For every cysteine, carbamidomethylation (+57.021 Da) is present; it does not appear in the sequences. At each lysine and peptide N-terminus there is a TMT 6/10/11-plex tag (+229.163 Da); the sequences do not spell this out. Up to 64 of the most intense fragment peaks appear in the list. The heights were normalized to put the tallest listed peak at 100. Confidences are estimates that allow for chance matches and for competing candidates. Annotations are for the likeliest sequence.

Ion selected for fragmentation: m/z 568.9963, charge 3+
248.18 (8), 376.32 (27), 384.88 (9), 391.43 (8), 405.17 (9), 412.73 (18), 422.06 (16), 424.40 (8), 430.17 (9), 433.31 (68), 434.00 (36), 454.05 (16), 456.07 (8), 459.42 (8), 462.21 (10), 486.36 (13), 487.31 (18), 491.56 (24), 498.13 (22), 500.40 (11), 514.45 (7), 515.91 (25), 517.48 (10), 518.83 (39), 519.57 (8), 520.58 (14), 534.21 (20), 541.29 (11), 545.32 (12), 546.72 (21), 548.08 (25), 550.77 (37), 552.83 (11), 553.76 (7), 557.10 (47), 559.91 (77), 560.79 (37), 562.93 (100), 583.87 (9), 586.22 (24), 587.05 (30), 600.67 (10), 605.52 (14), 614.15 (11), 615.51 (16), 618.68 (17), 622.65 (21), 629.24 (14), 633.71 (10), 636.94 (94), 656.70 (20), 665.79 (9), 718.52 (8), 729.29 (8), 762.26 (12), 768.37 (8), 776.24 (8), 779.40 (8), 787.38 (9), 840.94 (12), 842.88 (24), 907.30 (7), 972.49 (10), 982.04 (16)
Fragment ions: 376.32 is y1 +K; 433.31 is y2 +G; 534.21 is y3 +T; 605.52 is y4 +A; 729.29 is b5; 422.06 is b6²⁺ +L; 486.36 is b7²⁺ +E; 550.77 is b8²⁺ +E; 636.94 is b10²⁺ +AT; 562.93 is prec-H2O³⁺
Candidate peptides:
1. LDVATLEEATGK (99%)
Modified residues: only the fixed ones
Mass error: -2.4 ppm
Explained intensity: 31%
Source protein: Ephrin type-A receptor 7 (EPHA7, Q15375)
Protein's organism: Homo sapiens
Precursor neutral mass: 1703.967 Da

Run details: The sample comes from Homo sapiens. The sample: material: cells (streptavidin-enriched proximity-labeled proteins); genotype: doxycycline-inducible AT1R-APEX overexpression; extract: biotin-streptavidin enrichment; method: TMT multiplexed labeling, Orbitrap. Proteolytic enzyme: trypsin. Fragmentation used: CID. Expect fragment mass errors of up to 0.5 m/z.